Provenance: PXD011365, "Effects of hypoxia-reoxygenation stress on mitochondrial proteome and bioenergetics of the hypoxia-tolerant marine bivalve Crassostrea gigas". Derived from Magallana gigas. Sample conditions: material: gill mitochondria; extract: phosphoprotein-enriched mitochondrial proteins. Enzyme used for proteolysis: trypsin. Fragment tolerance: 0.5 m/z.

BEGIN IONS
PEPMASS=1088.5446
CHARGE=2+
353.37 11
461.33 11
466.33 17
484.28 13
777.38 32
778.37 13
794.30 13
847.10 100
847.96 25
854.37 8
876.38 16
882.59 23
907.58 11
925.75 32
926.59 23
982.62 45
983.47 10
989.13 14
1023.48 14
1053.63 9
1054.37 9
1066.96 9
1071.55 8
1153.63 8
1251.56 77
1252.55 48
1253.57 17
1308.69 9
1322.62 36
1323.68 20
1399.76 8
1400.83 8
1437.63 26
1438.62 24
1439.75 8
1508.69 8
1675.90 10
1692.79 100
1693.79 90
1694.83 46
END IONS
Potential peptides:
* VIISAPSADAPMFVC(+57.02)GVNAEK - very strong, 99%
Monoisotopic mass: 2175.0704 Da | Matched intensity: 78% | Cleavages seen: 12 of 20 | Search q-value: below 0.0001 | Observed mass: 2175.075 Da
Assignments:
- 461.33: y4
- 466.33: b5-H2O
- 484.28: b5
- 777.38: y7
- 778.37: y7 M+1
- 847.10: y16++
- 854.37: b9
- 876.38: y8
- 882.59: y17++
- 907.58: b10-H2O
- 925.75: y18++
- 982.62: y19++
- 1023.48: y9
- 1153.63: b12
- 1251.56: y11
- 1252.55: y11 M+1
- 1322.62: y12
- 1323.68: y12 M+1
- 1399.76: b14
- 1400.83: b14 M+1
- 1437.63: y13
- 1438.62: y13 M+1
- 1508.69: y14
- 1692.79: y16
- 1693.79: y16 M+1